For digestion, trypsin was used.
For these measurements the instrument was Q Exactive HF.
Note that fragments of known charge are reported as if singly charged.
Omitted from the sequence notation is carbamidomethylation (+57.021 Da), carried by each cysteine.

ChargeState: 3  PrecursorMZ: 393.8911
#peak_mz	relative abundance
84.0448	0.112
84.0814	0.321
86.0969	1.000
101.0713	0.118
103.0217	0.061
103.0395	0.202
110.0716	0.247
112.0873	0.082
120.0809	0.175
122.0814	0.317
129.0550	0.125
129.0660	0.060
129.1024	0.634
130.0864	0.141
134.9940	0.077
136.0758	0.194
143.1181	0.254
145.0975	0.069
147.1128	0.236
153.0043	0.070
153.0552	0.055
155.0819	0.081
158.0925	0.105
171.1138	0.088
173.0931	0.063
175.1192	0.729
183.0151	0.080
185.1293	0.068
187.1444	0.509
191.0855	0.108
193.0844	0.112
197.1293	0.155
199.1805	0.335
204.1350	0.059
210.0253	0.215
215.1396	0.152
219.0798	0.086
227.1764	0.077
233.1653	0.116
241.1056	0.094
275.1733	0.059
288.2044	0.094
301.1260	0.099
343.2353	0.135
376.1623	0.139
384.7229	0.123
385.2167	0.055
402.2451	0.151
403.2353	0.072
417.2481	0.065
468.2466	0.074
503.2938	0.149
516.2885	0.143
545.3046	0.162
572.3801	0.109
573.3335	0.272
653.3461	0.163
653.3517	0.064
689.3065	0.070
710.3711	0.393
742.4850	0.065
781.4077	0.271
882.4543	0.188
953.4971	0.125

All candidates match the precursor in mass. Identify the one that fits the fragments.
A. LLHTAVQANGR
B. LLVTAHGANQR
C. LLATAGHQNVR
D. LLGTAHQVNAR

C, namely LLATAGHQNVR.

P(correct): 0.98
Peak annotations: 86.0969 immonium L/I; 175.1192 y1; 710.3711 y6; 199.1805 a2; 781.4077 y7; 110.0716 immonium H; 882.4543 y8; 653.3461 y5; 516.2885 y4; 953.4971 y9; 101.0713 immonium Q; 84.0448 immonium Q-17; 158.0925 y1-17; 112.0873 immonium R-17; 227.1764 b2; 468.2466 y9-18^2+